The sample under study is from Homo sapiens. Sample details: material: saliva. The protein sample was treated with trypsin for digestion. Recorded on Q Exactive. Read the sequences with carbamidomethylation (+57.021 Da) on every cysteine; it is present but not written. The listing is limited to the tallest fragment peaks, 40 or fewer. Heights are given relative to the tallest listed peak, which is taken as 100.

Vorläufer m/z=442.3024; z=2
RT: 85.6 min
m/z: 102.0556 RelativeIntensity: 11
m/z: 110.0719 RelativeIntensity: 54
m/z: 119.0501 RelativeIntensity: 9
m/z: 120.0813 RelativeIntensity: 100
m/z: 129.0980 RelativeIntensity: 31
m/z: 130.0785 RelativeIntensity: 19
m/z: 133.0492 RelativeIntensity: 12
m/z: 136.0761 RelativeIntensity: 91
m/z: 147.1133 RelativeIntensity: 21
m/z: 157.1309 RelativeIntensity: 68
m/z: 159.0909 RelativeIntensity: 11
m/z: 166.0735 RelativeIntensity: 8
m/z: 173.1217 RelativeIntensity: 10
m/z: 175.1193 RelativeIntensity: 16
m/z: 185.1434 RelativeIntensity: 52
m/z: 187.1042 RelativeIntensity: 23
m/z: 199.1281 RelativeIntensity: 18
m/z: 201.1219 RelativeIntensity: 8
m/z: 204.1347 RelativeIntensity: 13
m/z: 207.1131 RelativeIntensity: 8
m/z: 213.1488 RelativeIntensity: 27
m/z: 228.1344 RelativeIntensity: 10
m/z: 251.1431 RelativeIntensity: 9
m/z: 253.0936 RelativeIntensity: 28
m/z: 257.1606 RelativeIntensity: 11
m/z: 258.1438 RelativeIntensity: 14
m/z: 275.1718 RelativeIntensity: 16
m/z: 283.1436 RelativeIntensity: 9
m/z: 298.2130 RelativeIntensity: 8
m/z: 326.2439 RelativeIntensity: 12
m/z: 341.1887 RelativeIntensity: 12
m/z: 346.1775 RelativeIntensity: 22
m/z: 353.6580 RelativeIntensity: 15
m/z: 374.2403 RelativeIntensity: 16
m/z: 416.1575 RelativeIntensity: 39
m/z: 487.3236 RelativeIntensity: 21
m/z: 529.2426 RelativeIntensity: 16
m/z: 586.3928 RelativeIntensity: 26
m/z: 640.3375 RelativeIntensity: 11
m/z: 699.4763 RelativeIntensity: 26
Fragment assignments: 147.1133 (y1) | 275.1718 (y2) | 374.2403 (y3) | 487.3236 (y4) | 586.3928 (y5) | 699.4763 (y6) | 298.2130 (b3) | 257.1606 (y2-H2O) | 258.1438 (y2-NH3) | 326.2439 (int(LLV))
Sequence: ALLVLVQK
Est. probability: 99%
Also possible: none close
Molecular formula: C42H78N10O10
Share of listed intensity explained: 18%
Backbone bonds with an ion: 6 of 7
Observed mass: 882.590 Da